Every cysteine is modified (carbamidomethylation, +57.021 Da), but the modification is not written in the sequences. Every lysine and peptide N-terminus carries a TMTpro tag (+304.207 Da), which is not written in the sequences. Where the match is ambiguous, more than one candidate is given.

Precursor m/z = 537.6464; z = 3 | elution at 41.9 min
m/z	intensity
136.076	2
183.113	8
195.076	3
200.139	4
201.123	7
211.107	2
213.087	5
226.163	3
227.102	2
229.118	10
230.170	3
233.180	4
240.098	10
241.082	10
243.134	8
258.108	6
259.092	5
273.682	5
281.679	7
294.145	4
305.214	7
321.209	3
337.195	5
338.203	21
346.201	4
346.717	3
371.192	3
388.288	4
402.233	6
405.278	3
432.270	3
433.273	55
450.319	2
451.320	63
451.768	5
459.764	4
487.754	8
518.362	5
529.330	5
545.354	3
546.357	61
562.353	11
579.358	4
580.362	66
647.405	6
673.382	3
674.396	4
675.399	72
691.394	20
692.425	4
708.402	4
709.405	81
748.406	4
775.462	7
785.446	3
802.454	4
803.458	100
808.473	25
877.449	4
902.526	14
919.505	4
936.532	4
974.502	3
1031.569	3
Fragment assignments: 803.46 b(4), 709.41 y(3), 675.40 b(3), 580.36 y(2), 451.32 y(1), 546.36 b(2), 433.27 b(1), 808.47 y(4), 691.39 y(3)-H2O, 902.53 b(5), 562.35 y(2)-H2O, 229.12 internal VE, 240.10 internal EQ-H2O, 241.08 internal EE-H2O, 243.13 internal LE, 775.46 a(4), 281.68 y(2)-H2O^2+, 201.12 internal VE-CO, 305.21 cleaved tag, 258.11 internal EQ, 647.41 a(3), 529.33 b(2)-NH3, 259.09 internal EE, 518.36 a(2), 919.51 y(5)-NH3, 459.76 y(5)-H2O^2+, 936.53 y(5), 346.20 y(3)-H2O^2+, 226.16 y(1)^2+, 1031.57 b(6), 371.19 internal LEQ, 405.28 a(1), 785.45 b(4)-H2O, 211.11 internal VE-H2O
Best hit: QLEQVEEK
Confidence: 99%
Other possibilities: nothing close
Mods: only the fixed ones | Monoisotopic mass: 1609.9172 Da | Matched intensity: 84% | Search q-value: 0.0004 | Order not fixed by the main ion series: none

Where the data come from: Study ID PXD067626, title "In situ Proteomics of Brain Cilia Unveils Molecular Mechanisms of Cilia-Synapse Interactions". Sample from Mus musculus. Sample conditions: extract: streptavidin-enriched biotinylated proteins; fraction: fraction 2. Digestion of the proteins employed trypsin. The fragmentation method was HCD.